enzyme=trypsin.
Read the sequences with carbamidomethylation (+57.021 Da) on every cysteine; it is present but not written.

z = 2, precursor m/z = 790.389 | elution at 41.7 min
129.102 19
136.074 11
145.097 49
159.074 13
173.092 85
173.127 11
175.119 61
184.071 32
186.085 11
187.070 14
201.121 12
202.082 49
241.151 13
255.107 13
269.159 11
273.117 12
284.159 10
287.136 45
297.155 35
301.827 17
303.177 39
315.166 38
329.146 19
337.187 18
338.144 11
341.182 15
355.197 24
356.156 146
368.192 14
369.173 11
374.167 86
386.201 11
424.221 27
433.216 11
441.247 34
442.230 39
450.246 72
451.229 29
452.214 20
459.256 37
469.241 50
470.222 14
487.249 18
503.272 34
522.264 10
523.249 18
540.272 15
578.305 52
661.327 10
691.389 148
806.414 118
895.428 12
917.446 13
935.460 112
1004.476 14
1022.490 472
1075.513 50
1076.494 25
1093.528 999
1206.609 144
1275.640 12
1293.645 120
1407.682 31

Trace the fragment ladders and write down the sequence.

Taking the precursor at m/z 790.389 with its charge of 2+, we get a neutral mass of 1578.763 Da.

Reading from the C-terminal end, the y series starts at water plus a proton (19.018):
y1 175.119: +156.101 = R
y2 303.177: +128.058 = Q
y3 450.246: +147.069 = F
y4 578.305: +128.059 = Q
y5 691.389: +113.084 = L/I
y6 806.414: +115.025 = D
y7 935.460: +129.046 = E
y8 1022.490: +87.030 = S
y9 1093.528: +71.038 = A
y10 1206.609: +113.081 = L/I
y11 1293.645: +87.036 = S
y12 1407.682: +114.037 = N
The last y ion falls 172.09 short of MH+, which corresponds to a gap, perhaps A + T

b series, read from the N-terminus, starting from a proton (1.007):
b2 173.092: +172.085 = a gap, perhaps A + T
b3 287.136: +114.044 = N
b4 374.167: +87.031 = S
b5 487.249: +113.082 = L/I

These steps get as far as [gap 172.085]NSLASEDLQFQR, leaving the gaps open. Mass does not tell L from I, so L stands for either.

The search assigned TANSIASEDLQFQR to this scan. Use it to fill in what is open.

172.085 Da is TA, whose residues add up to 172.085.
Whole peptide: calculated 1578.764 Da, measured 1578.763.

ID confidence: 0.99
Marked peaks:
m/z 145.097: a2
m/z 159.074: internal AS
m/z 173.092: b2
m/z 173.127: internal SI-CO
m/z 175.119: y1
m/z 184.071: internal NS-H2O
m/z 186.085: internal AN
m/z 201.121: internal SI
m/z 202.082: internal NS
m/z 255.107: internal ANS-H2O
m/z 273.117: internal ANS
m/z 287.136: b3
m/z 297.155: internal NSI-H2O
m/z 303.177: y2
m/z 315.166: internal NSI
m/z 356.156: b4-H2O
m/z 374.167: b4
m/z 386.201: internal ANSI
m/z 433.216: y3-NH3
m/z 450.246: y3
m/z 459.256: a5
m/z 469.241: b5-H2O
m/z 470.222: b5-NH3
m/z 487.249: b5
m/z 540.272: b6-H2O
m/z 578.305: y4
m/z 691.389: y5
m/z 806.414: y6
m/z 917.446: y7-H2O
m/z 935.460: y7
m/z 1004.476: y8-H2O
m/z 1022.490: y8
m/z 1075.513: y9-H2O
m/z 1076.494: y9-NH3
m/z 1093.528: y9
m/z 1206.609: y10
m/z 1275.640: y11-H2O
m/z 1293.645: y11
m/z 1407.682: y12